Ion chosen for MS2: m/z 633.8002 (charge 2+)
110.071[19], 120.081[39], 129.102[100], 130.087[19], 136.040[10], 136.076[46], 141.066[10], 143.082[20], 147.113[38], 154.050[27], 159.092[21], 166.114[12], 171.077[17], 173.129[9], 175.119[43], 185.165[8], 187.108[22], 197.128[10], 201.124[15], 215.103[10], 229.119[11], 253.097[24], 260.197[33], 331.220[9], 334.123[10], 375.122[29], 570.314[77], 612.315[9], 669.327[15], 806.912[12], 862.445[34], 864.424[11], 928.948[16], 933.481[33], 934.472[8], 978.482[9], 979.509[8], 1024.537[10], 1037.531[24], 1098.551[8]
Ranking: {"WM[+15.9949]APESINFR": 0.90}
Calculated monoisotopic mass: 1265.5863 Da | Precursor error: -0.4 ppm | Intensity explained: 20% | Backbone bonds with an ion: 3 of 9 | Protein match: Focal adhesion kinase 1 (PTK2, Q05397) | Position in protein: 588-597 | Species: Homo sapiens | Neutral mass: 1265.586 Da
Fragment annotation: 175.12 [y1 +R] | 862.45 [y7] | 933.48 [y8 +A] | 334.12 [b2 +WM[+15.9949]] | 120.08 [imm F] | 159.09 [imm W]

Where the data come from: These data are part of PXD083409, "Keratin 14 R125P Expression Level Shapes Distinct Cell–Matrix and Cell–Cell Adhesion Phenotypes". Species: Homo sapiens. Recorded for this sample: material: integrin adhesion complexes from keratinocytes; time: 72 h culture; extract: DTBP-crosslinked integrin adhesion complex isolation, in-gel trypsin digestion. Protein digestion was performed with trypsin. MS used: Q Exactive HF.